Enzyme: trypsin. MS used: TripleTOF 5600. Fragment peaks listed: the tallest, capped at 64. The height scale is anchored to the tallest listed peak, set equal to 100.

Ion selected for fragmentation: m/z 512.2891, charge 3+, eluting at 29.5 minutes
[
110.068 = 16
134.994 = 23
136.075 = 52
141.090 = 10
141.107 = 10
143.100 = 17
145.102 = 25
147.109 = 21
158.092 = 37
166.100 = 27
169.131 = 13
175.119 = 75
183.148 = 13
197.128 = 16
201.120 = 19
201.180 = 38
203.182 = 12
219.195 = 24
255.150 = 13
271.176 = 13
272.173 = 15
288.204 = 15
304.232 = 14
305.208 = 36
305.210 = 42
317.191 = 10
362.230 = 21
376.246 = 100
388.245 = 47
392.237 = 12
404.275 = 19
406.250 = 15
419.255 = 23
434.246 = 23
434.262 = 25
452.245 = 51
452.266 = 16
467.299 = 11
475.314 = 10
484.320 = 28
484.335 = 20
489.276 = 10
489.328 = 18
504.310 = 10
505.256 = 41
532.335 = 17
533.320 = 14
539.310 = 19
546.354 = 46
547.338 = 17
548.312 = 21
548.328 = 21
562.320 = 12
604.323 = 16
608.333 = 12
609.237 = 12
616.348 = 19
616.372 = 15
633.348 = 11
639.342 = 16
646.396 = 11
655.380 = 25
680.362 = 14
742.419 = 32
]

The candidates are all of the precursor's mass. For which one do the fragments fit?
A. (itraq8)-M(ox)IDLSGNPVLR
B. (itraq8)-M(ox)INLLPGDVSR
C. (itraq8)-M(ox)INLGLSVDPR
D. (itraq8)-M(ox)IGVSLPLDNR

Answer: A
Totals of matched b and y ions: 7 for A, 2 for B, 3 for C and 2 for D.

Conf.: almost certain
Explained peaks: 175.119 [y1]; 288.204 [y2]; 484.320 [y4]; 655.380 [y6]; 742.419 [y7]; 452.245 [b1]; 680.362 [b3]; 158.092 [y1-17]; 271.176 [y2-17]; 467.299 [y4-17]; 419.255 [y8-18^2]; 305.210 [intact tag]